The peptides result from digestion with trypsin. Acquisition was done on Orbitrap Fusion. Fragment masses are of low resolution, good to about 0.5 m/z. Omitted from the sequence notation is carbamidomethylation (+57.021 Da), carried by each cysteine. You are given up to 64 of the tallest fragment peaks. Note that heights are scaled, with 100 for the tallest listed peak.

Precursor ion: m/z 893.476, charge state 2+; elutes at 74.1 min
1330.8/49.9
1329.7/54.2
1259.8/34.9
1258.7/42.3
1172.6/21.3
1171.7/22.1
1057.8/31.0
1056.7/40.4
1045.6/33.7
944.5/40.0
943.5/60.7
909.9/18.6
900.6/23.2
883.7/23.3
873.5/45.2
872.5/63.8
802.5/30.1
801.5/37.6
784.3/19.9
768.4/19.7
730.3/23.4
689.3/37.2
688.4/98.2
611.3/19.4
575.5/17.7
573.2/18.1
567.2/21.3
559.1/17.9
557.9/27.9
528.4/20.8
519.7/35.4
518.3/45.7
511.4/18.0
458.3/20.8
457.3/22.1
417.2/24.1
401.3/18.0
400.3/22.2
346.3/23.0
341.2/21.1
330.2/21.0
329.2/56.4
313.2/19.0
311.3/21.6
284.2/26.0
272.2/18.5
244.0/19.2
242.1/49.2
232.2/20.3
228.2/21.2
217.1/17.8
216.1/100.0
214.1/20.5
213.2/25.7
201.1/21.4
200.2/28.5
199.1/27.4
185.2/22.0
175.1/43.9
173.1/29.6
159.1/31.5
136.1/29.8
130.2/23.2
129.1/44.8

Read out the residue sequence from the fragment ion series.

Taking the precursor at m/z 893.476 with its charge of 2+, we get a neutral mass of 1784.937 Da.

y series, C-terminal residue first, counted from water plus a proton (19.018):
y1 175.1: +156.1 = R
y3 417.2: +242.1 = a gap (could be E + L/I, or K/Q + N, in either order)
y4 518.3: +101.1 = T
y6 688.4: +170.1 = a gap (could be A + V, or G + L/I, in either order)
y7 801.5: +113.1 = L/I
y8 872.5: +71.0 = A
y9 943.5: +71.0 = A
y10 1056.7: +113.2 = L/I
y11 1171.7: +115.0 = D
y12 1258.7: +87.0 = S
y13 1329.7: +71.0 = A
Difference between MH+ and the last y ion: 456.2 = a stretch that the mass alone does not identify

b series, read from the N-terminus, beginning at a proton (1.007):
b2 216.1: +215.1 = a gap (could be K/Q + S, or N + T, in either order)
b3 329.2: +113.1 = L/I
b4 457.3: +128.1 = K/Q
b5 528.4: +71.1 = A
b7 730.3: +201.9 = a gap (could be A + M, or D + S, or T + T, in either order)

So far the sequence reads [215.1 Da]L(K/Q)ASDLAAL[170.1 Da]T[242.1 Da]R, with masses in place of the unread parts. L stands for leucine or isoleucine, which have the same mass.

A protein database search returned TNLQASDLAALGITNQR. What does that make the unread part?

TN accounts for the 215.1 gap (calc. 215.091).
GI accounts for the 170.1 gap (calc. 170.106).
NQ accounts for the 242.1 gap (calc. 242.102).
Whole peptide: calculated 1784.938 Da, measured 1784.937.

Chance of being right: 99%
Peak assignments: 175.1 y1, 199.1 b2-NH3, 216.1 b2, 311.3 b3-H2O, 329.2 b3, 417.2 y3, 457.3 b4, 511.4 b5-NH3, 518.3 y4, 528.4 b5, 688.4 y6, 689.3 y6 M+1, 730.3 b7, 801.5 y7, 872.5 y8, 873.5 y8 M+1, 943.5 y9, 944.5 y9 M+1, 1056.7 y10, 1057.8 y10 M+1, 1171.7 y11, 1258.7 y12, 1259.8 y12 M+1, 1329.7 y13, 1330.8 y13 M+1